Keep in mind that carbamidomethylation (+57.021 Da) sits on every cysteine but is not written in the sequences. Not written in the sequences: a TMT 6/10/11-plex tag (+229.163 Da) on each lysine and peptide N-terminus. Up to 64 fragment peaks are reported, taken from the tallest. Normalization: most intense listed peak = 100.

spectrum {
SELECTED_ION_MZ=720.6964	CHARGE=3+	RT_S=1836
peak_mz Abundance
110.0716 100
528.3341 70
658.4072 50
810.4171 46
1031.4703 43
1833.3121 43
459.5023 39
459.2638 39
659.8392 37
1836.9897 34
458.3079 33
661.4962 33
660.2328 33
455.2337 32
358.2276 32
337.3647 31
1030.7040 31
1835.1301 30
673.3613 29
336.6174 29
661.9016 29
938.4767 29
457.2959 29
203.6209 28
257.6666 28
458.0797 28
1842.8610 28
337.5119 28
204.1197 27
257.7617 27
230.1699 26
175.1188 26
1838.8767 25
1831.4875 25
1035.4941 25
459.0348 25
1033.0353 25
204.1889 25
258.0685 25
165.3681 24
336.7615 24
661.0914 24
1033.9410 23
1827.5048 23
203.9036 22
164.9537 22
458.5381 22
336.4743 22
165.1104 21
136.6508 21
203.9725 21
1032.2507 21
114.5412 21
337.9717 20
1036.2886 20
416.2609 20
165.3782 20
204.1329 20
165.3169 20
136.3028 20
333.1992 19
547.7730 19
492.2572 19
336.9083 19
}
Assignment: QVAHEDGQQQHQEQLR
Reliability: very high
Precursor error: +0.1 ppm
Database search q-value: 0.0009
Neutral mass: 2159.067 Da
Order not shown by the fragments: E5-D6, G7-Q8, Q12-E13, Q14-L15
Explained peaks:
110.0716 → imm. H
175.1188 → y1
230.1699 → intact tag
333.1992 → b4++
358.2276 → b1
416.2609 → y3
455.2337 → b6++
457.2959 → b2
528.3341 → b3
547.7730 → b8++
673.3613 → y5
810.4171 → y6
938.4767 → y7

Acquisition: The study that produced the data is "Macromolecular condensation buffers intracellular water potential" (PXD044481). The specimen is from Mus musculus. Conditions of this sample: material: primary lung fibroblasts; tmt channels: control, hypoosmotic, hyperosmotic, low temperature, high temperature (duplicates) mixed in one run. Digestion enzyme: trypsin. Acquisition details: instrument Q Exactive, fragmentation HCD.